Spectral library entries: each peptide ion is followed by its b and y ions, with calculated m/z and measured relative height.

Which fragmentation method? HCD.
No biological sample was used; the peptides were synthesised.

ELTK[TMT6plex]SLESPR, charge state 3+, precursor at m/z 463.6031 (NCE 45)
[136.589, 1%] = y2 2+
[175.119, 100%] = y1
[243.134, 14%] = b2
[272.172, 43%] = y2
[351.223, 1%] = b4 2+
[359.204, 65%] = y3
[488.246, 75%] = y4
[523.314, 10%] = y7 2+
[573.838, 10%] = y8 2+
[601.330, 21%] = y5
[688.362, 44%] = y6
[788.472, 6%] = b5

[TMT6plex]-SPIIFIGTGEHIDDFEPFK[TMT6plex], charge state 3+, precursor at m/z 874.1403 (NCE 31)
[317.202, 19%] = b1
[376.276, 27%] = y1
[523.344, 5%] = y2
[527.339, 8%] = b3
[620.397, 100%] = y3
[640.423, 23%] = b4
[688.856, 21%] = y9 2+
[691.388, 69%] = b11 2+
[747.930, 24%] = b12 2+
[749.440, 21%] = y4
[753.377, 2%] = y10 2+
[781.888, 4%] = y11 2+
[787.492, 22%] = b5
[805.443, 25%] = b13 2+
[832.412, 3%] = y12 2+
[860.923, 8%] = y13 2+
[862.956, 47%] = b14 2+
[896.508, 27%] = y5
[900.576, 20%] = b6
[917.465, 5%] = y14 2+
[936.491, 19%] = b15 2+
[957.597, 10%] = b7
[990.999, 5%] = y15 2+
[1001.012, 46%] = b16 2+
[1011.535, 18%] = y6
[1047.541, 4%] = y16 2+
[1058.645, 5%] = b8
[1115.666, 4%] = b9
[1126.562, 55%] = y7
[1152.609, 8%] = y18 2+
[1239.646, 20%] = y8
[1244.709, 34%] = b10
[1376.705, 6%] = y9
[1720.838, 2%] = y13

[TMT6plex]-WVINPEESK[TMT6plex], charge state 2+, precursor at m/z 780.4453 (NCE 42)
[376.276, 18%] = y1
[416.250, 100%] = b1
[463.308, 25%] = y2
[515.318, 62%] = b2
[592.350, 15%] = y3
[628.402, 21%] = b3
[721.393, 4%] = y4
[742.445, 15%] = b4
[818.446, 34%] = y5
[932.489, 10%] = y6
[968.540, 1%] = b6
[1045.573, 5%] = y7
[1144.641, 2%] = y8

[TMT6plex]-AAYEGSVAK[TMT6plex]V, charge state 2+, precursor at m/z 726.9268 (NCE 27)
[301.207, 42%] = b1
[372.244, 42%] = b2
[475.344, 17%] = y2
[535.308, 17%] = b3
[546.381, 18%] = y3
[645.450, 8%] = y4
[664.350, 38%] = b4
[668.387, 100%] = b9 2+
[721.372, 13%] = b5
[789.503, 29%] = y6
[907.472, 10%] = b7
[918.546, 12%] = y7
[978.509, 5%] = b8
[1081.609, 12%] = y8
[1152.646, 14%] = y9

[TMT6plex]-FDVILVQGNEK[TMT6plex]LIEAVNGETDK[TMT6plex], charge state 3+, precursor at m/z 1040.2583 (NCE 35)
[376.276, 100%] = y1
[377.239, 11%] = b1
[491.303, 7%] = y2
[492.266, 60%] = b2
[591.334, 43%] = b3
[592.350, 21%] = y3
[704.418, 38%] = b4
[778.414, 18%] = y5
[817.502, 44%] = b5
[851.501, 34%] = b11 2+
[888.019, 5%] = y12 2+
[892.457, 24%] = y6
[908.043, 29%] = b12 2+
[916.570, 28%] = b6
[952.541, 7%] = y13 2+
[964.585, 17%] = b13 2+
[991.526, 14%] = y7
[1029.106, 25%] = b14 2+
[1038.073, 10%] = y15 2+
[1044.629, 15%] = b7
[1062.563, 24%] = y8
[1064.625, 13%] = b15 2+
[1102.102, 11%] = y16 2+
[1151.636, 15%] = y17 2+
[1191.605, 24%] = y9
[1208.178, 16%] = y18 2+
[1264.720, 17%] = y19 2+
[1304.690, 16%] = y10
[1314.255, 12%] = y20 2+
[1314.736, 18%] = b20 2+
[1344.736, 7%] = b10
[1372.250, 14%] = b21 2+
[1417.774, 8%] = y11

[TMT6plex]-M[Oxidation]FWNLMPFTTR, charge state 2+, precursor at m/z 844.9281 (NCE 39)
[175.119, 100%] = y1
[276.167, 16%] = y2
[377.206, 30%] = b1
[524.274, 15%] = b2
[621.336, 67%] = y5
[710.353, 6%] = b3
[752.376, 26%] = y6
[824.396, 22%] = b4
[865.460, 24%] = y7
[937.480, 14%] = b5
[979.503, 38%] = y8
[1068.521, 8%] = b6
[1165.574, 34%] = b7
[1312.651, 47%] = y10

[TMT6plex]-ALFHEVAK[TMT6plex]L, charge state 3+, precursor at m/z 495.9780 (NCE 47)
[301.207, 57%] = b1
[349.713, 11%] = b4 2+
[414.234, 6%] = b5 2+
[414.291, 100%] = b2
[489.360, 12%] = y2
[560.397, 21%] = y3
[561.360, 90%] = b3
[659.465, 8%] = y4
[698.419, 4%] = b4
[788.508, 4%] = y5

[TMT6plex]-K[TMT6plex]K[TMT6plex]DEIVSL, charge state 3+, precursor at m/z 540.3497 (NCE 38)
[132.102, 28%] = y1
[219.134, 60%] = y2
[294.218, 4%] = b1 2+
[318.202, 2%] = y3
[472.847, 2%] = b2 2+
[530.360, 40%] = b3 2+
[594.881, 100%] = b4 2+
[651.423, 82%] = b5 2+
[700.958, 36%] = b6 2+
[744.474, 12%] = b7 2+